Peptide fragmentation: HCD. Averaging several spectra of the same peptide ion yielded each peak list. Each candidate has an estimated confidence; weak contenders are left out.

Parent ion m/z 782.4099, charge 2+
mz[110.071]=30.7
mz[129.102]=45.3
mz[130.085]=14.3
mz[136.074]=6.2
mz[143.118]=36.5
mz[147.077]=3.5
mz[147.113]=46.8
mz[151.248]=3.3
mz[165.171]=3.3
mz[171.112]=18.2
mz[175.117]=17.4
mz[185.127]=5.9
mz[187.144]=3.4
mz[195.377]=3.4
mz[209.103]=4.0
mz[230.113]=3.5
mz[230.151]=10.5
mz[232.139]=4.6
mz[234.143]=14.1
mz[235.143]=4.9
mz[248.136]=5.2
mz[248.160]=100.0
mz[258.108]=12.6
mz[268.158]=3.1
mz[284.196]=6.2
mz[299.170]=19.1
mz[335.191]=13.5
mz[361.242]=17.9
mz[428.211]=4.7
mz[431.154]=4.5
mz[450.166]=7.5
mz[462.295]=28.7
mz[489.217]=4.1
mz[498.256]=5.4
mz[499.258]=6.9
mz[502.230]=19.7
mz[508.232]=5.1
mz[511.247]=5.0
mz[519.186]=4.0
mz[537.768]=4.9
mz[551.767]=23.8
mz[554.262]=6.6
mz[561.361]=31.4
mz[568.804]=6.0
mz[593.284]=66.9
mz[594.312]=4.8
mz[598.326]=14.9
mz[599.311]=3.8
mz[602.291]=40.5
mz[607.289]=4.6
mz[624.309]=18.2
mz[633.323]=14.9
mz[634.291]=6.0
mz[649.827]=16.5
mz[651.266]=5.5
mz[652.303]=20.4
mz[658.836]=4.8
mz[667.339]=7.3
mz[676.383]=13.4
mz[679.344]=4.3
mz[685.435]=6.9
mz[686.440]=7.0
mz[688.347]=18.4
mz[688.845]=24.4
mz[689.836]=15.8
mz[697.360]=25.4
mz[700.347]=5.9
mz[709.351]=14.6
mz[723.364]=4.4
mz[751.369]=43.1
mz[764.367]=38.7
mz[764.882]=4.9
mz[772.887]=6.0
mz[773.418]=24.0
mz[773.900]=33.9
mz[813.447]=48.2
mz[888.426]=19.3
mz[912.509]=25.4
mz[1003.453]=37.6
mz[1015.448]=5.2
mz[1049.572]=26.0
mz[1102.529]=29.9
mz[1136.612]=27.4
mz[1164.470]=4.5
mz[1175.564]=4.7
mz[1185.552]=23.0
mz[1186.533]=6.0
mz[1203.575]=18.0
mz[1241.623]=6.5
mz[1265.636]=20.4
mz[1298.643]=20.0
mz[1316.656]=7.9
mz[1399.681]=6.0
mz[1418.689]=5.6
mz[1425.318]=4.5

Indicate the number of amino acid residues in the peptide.
Residues: 14.

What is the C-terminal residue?
K, that is, lysine.

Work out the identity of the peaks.
* 147.11 = y1 +K
* 248.16 = y2 +T
* 361.24 = y3 +I
* 462.30 = y4 +T
* 561.36 = y5 +V
* 676.38 = y6 +D
* 813.45 = y7 +H
* 912.51 = y8 +V
* 1049.57 = y9 +H
* 1136.61 = y10 +S
* 568.80 = y10^2
* 1265.64 = y11 +E
* 633.32 = y11^2
* 697.36 = y12^2 +Q
* 171.11 = b2 +GI
* 299.17 = b3 +Q
* 428.21 = b4 +E
* 652.30 = b6 +SH
* 751.37 = b7 +V
* 888.43 = b8 +H
* 1003.45 = b9 +D
* 502.23 = b9^2
* 1102.53 = b10 +V
* 551.77 = b10^2
* 1203.58 = b11 +T
* 602.29 = b11^2
* 1316.66 = b12 +I
* 658.84 = b12^2
* 709.35 = b13^2 +T
* 129.10 = y1-18
* 130.09 = y1-17
* 230.15 = y2-18
* 624.31 = y11-18^2
* 688.35 = y12-18^2
* 688.85 = y12-17^2
* 634.29 = b6-18
* 1185.55 = b11-18
* 1186.53 = b11-17
* 593.28 = b11-18^2
* 1298.64 = b12-18
* 649.83 = b12-18^2
* 1399.68 = b13-18
* 700.35 = b13-18^2
* 143.12 = a2
* 1175.56 = a11
* 773.42 = precursor-18^2
* 773.90 = precursor-17^2
* 230.11 = internal QE-28
* 258.11 = internal QE
* 489.22 = internal HVHD
* 110.07 = imm H

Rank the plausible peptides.
GIQESHVHDVTITK (almost certain)

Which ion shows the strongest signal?
It is y2 at m/z 248.160: the last 2 residues (TK), charge 1+.

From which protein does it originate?
Inosine-5'-monophosphate dehydrogenase (guaB, P0ADG7), residues 466 to 479.